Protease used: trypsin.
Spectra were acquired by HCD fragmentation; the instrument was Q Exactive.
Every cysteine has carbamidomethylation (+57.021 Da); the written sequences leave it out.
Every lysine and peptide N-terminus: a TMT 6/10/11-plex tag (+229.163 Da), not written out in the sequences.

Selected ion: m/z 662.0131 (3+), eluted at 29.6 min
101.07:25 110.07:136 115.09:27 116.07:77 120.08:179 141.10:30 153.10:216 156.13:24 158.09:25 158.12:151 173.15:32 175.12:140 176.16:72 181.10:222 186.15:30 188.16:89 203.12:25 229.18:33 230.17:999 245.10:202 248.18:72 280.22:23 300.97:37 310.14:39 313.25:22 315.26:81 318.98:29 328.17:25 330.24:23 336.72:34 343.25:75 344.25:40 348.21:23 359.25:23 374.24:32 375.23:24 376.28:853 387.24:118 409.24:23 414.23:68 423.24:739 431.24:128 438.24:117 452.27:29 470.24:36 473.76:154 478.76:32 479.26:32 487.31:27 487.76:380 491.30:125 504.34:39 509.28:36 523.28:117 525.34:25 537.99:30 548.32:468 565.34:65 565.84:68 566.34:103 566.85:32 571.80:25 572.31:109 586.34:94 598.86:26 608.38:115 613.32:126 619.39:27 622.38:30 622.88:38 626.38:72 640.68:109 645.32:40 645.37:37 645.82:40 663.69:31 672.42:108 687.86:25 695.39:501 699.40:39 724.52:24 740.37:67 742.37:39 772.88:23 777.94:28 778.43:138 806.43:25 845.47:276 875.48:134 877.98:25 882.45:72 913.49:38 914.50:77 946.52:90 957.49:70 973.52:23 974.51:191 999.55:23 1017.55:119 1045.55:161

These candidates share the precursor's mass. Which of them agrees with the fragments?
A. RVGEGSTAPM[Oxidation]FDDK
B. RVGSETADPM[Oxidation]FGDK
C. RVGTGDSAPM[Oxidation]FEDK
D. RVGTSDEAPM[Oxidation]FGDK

RVGTSDEAPM[Oxidation]FGDK, choice D.

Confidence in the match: 99%
Peak assignments: 120.08 immonium F; 230.17 intact tag; 245.10 internal PM[Oxidation]; 359.25 y1-NH3; 376.28 y1; 414.23 b6-H2O(2+); 423.24 b6(2+); 438.24 y6-CH4SO(2+); 470.24 y6(2+); 478.76 b7-H2O(2+); 479.26 b7-H2O(2+) 13C; 487.76 b7(2+); 491.30 y2; 523.28 b8(2+); 525.34 b3-NH3; 548.32 y3; 571.80 b9(2+); 626.38 b4-NH3; 640.68 parent-CH4SO(3+); 645.32 b10(2+); 645.82 b10(2+) 13C; 695.39 y4; 778.43 y5-CH4SO; 845.47 b6; 875.48 y6-CH4SO; 946.52 a7; 957.49 b7-NH3; 974.51 b7; 1017.55 a8; 1045.55 b8